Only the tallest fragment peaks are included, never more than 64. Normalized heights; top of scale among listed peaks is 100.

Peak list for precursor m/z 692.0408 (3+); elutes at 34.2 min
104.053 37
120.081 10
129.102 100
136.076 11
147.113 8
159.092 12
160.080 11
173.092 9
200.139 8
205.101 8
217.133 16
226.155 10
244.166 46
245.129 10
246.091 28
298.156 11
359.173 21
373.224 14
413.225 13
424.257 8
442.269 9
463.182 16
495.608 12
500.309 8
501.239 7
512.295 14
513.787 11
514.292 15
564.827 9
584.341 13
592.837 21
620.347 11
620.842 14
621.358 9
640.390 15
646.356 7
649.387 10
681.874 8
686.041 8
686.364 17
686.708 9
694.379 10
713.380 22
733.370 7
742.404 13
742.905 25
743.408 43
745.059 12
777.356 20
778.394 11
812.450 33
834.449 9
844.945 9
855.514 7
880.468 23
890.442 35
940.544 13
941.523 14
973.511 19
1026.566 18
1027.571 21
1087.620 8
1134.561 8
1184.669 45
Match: KWADFEIPFKVEAAPTPK
Certainty: firm, 99%
Monoisotopic mass: 2073.0935 Da; Backbone bonds with an ion: 14 of 17; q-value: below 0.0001; Source protein: Uncharacterized protein (Amuc_1102, B2UR43); Measured neutral mass: 2073.101 Da; Stretches of unproven order: F5-E6, P15-T16
Matched peaks:
104.053 37 none
120.081 10 immonium F
129.102 100 y1-H2O
136.076 11 none
147.113 8 y1
159.092 12 immonium W
160.080 11 none
173.092 9 none
200.139 8 none
205.101 8 none
217.133 16 none
226.155 10 y2-H2O
244.166 46 y2
245.129 10 none
246.091 28 none
298.156 11 b2-NH3
359.173 21 none
373.224 14 internal PFK
413.225 13 none
424.257 8 y4-H2O
442.269 9 y4
463.182 16 internal ADFE
495.608 12 none
500.309 8 none
501.239 7 b4
512.295 14 none
513.787 11 none
514.292 15 none
564.827 9 none
584.341 13 y6
592.837 21 y11(2+)
620.347 11 none
620.842 14 none
621.358 9 none
640.390 15 none
646.356 7 none
649.387 10 y12(2+)
681.874 8 none
686.041 8 parent-H2O(3+)
686.364 17 parent-NH3(3+)
686.708 9 none
694.379 10 none
713.380 22 y7
733.370 7 none
742.404 13 none
742.905 25 none
743.408 43 none
745.059 12 none
777.356 20 b6
778.394 11 none
812.450 33 y8
834.449 9 none
844.945 9 y15(2+)
855.514 7 none
880.468 23 y16(2+)
890.442 35 b7
940.544 13 y9
941.523 14 none
973.511 19 y17(2+)
1026.566 18 none
1027.571 21 none
1087.620 8 y10
1134.561 8 b9
1184.669 45 y11
Another precursor seems to contribute: MNIINKIEQEQLKADVTPFNVGDTIKVHTR (5+), giving 246.091 [b2], 359.173 [b3], 413.225 [y3], 512.295 [y4], 640.390 [y5], 1026.566 [y9]

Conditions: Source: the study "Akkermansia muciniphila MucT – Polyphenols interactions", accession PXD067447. Taxon: Akkermansia muciniphila ATCC BAA-835. Conditions of this sample: strain: MucT (ATCC BAA-835); material: cells; medium: basal medium; treatment: vehicle control; time: 21 h. Protease for the digest: trypsin. Mass spectrometer: Orbitrap Exploris 480. Fragmentation method: HCD.